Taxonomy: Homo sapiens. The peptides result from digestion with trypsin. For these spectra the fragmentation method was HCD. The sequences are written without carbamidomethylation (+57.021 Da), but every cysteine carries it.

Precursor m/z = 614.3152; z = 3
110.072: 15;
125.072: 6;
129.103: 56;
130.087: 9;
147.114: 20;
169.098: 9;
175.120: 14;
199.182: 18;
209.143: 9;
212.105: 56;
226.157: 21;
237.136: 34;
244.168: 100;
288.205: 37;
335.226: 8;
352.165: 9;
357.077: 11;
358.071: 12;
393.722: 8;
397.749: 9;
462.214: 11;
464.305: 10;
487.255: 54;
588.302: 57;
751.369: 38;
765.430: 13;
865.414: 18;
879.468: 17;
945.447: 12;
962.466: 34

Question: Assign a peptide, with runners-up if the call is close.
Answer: KVHVN[Deamidated]SVNPNYTGGEPK
Confidence: good, 95%

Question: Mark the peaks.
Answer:
imm H 110.072
y1-H2O 129.103
y1-NH3 130.087
y1 147.114
internal VH-CO 209.143
internal NP 212.105
y2-H2O 226.157
internal VH 237.136
y2 244.168
internal HVN[Deamidated] 352.165
b4 464.305
y5 487.255
y6 588.302
y7 751.369
b7 765.430
y8 865.414
b8 879.468
y9-NH3 945.447
y9 962.466